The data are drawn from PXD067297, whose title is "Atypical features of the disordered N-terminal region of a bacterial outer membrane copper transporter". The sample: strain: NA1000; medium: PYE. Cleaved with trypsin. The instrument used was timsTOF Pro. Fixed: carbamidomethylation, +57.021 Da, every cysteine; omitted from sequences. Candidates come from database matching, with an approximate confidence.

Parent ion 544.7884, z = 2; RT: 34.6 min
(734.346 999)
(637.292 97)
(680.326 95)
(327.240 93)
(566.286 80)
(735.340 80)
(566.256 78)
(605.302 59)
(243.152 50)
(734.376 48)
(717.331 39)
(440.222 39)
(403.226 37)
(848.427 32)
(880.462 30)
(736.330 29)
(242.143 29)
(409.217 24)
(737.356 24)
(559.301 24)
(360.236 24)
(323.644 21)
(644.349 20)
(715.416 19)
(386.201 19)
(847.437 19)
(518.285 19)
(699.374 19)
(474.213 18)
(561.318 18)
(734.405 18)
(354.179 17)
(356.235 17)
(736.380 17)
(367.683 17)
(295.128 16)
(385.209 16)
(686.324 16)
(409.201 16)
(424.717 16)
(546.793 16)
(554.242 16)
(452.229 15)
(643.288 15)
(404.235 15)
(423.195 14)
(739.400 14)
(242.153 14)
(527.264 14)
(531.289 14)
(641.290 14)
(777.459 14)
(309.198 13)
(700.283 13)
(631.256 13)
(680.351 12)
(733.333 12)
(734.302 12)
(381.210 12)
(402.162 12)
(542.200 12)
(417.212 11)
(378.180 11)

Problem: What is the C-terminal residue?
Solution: Residue: glutamate (E).

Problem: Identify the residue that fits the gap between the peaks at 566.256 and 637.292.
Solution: Observed difference: 71.036. Matching residue: alanine (A). Residue mass: 71.037.

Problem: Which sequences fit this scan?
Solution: AGLLPADRFE
Assignment confidence: confident, 99%

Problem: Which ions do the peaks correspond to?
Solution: 295.128 (y_2+), 566.256 (y_4+), 637.292 (y_5+), 734.346 (y_6+), 847.437 (y_7+), 440.222 (internal PADR)